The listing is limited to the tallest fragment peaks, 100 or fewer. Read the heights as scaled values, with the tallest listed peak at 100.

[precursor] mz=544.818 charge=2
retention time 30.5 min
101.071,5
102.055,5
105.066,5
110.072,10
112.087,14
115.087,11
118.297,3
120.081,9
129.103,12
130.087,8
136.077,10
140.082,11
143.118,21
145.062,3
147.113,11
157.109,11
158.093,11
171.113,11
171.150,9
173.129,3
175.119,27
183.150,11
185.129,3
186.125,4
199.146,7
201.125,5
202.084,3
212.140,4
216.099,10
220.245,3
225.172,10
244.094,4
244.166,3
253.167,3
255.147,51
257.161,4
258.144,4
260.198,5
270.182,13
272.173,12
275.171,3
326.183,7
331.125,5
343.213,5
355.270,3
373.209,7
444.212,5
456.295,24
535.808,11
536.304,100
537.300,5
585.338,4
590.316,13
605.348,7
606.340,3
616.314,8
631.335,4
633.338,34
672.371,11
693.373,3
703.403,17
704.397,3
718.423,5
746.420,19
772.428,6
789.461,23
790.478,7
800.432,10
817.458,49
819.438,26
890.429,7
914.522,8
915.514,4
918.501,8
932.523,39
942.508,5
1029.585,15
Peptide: RLFSEIAPR, probability 0.99
Modifications: none; Elemental formula: C49H81N15O13; Theoretical neutral mass: 1087.6138 Da; Intensity explained: 59%; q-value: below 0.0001; Taxon: Saccharomyces cerevisiae; Observed mass: 1087.621 Da; Residues whose order the peaks leave open: none
Labelled peaks: prec-NH3²⁺ 536.304 | y2-NH3 255.147 | b7 817.458 | y8 932.523 | b5 633.338 | y1 175.119 | y7 819.438 | y4 456.295 | a7 789.461 | b6 746.420 | immonium R-NH3 112.087 | y2 272.173 | y6 672.371 | y1-H2O 157.109 | y1-NH3 158.093 | prec-H2O²⁺ 535.808 | b7-NH3 800.432 | immonium F 120.081 | b5-NH3 616.314 | y3-NH3 326.183 | y3 343.213 | immonium E 102.055 | a6 718.423 | y5 585.338 | b2-NH3 253.167 | int IA 185.129

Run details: The sample under study is from Saccharomyces cerevisiae. Experimental condition: material: mitochondria; genotype: wild type; method: Orbitrap Exploris 480, DDA positive mode. Digestion protease: trypsin. For these spectra the fragmentation method was HCD.